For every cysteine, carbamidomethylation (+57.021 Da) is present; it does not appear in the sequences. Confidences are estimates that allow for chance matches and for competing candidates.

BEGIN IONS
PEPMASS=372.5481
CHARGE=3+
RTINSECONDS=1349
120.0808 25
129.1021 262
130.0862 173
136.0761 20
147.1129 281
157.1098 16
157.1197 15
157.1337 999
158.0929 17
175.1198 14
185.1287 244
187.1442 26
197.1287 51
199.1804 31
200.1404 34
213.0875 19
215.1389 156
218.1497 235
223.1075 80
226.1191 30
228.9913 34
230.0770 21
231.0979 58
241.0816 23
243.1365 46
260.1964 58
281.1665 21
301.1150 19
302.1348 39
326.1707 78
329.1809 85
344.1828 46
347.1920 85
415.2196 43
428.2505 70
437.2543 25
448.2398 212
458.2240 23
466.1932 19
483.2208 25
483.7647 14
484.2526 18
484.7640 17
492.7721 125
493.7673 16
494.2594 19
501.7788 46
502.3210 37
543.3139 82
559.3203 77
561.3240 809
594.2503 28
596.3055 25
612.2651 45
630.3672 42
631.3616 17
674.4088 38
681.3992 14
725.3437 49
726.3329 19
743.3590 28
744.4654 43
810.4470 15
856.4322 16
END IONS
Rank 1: no confident match

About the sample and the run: Conditions of this sample: organism: Metallosphaera javensis and Candidatus Micrarchaeota ARM-1; material: whole cells; treatment: co-culture with symbiont ARM-1. For digestion, trypsin was used. Instrument = Orbitrap Exploris 480; fragmentation = HCD.